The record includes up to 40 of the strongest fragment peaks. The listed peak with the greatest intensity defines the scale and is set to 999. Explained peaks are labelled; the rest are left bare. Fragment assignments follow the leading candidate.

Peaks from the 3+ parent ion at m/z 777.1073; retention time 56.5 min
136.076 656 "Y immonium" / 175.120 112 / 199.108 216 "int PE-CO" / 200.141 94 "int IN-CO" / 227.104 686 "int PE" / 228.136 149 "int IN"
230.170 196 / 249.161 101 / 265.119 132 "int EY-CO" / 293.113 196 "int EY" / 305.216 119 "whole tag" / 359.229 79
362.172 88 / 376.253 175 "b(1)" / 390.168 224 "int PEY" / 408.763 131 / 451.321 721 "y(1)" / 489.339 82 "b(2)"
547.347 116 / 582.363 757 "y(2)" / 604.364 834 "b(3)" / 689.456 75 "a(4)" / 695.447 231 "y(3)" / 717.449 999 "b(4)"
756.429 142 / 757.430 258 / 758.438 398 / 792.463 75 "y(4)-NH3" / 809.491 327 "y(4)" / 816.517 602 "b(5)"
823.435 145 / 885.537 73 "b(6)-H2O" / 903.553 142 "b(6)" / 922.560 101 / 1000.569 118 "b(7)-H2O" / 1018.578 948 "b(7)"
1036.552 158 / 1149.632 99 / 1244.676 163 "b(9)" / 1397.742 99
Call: (+304.21)-ALDLVSDPEYINLMK(+304.21)
Probability correct: 99%
Calculated mass: 2328.2896 Da
Mass error: +4.5 ppm
Matched intensity: 80%
Bond coverage: 12 of 14
Protein: Ubiquitin carboxyl-terminal hydrolase MINDY-3 (Mindy3, Q9CV28)
Residues: 333-347
Observed mass: 2328.300 Da

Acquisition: Sampled organism(s): Mus musculus. The sample: material: medial prefrontal cortex. The sample was digested using trypsin. What were the spectra measured on? Orbitrap Fusion Lumos.